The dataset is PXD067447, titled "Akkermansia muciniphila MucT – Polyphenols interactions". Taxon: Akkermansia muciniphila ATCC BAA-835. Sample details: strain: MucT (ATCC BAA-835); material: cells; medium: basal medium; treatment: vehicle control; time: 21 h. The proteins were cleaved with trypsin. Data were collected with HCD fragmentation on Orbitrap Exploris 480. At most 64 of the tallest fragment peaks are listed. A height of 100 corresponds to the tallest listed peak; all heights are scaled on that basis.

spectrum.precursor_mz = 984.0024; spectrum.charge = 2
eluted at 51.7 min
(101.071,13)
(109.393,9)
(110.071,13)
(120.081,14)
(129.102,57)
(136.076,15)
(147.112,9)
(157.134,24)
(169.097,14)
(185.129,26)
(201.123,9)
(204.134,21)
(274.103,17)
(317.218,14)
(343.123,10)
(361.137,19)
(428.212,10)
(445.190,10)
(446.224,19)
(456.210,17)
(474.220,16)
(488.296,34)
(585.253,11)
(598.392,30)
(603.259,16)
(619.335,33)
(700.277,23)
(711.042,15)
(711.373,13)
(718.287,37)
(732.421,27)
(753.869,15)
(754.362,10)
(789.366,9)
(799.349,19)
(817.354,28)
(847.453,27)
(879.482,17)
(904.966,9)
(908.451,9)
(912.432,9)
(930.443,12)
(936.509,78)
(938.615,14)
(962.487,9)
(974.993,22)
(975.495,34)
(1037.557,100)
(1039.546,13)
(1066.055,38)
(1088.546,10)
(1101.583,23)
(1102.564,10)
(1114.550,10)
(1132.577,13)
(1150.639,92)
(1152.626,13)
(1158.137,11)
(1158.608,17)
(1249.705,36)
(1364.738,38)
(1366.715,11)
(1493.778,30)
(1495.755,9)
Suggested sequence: TGDSLEDVLTGFLMGRQK
Certainty: 0.99
Mods: none
Error: +3.7 ppm
Cleavages seen: 14 of 17
Protein: DUF58 domain-containing protein (Amuc_2120, B2UPQ1)
Protein's organism: Akkermansia muciniphila
Peak annotations:
mz,ion
101.071,imm Q
120.081,imm F
129.102,y(1)-H2O
147.112,y(1)
201.123,internal SL
274.103,b(3)
343.123,b(4)-H2O
361.137,b(4)
445.190,internal DSLE
446.224,a(5)
456.210,b(5)-H2O
474.220,b(5)
488.296,y(4)
585.253,b(6)-H2O
603.259,b(6)
619.335,y(5)
700.277,b(7)-H2O
718.287,b(7)
732.421,y(6)
789.366,a(8)
799.349,b(8)-H2O
817.354,b(8)
847.453,y(15)^2+
879.482,y(7)
904.966,y(16)^2+
912.432,b(9)-H2O
930.443,b(9)
936.509,y(8)
974.993,precursor-H2O^2+
975.495,precursor-NH3^2+
1037.557,y(9)
1150.639,y(10)
1249.705,y(11)
1364.738,y(12)
1493.778,y(13)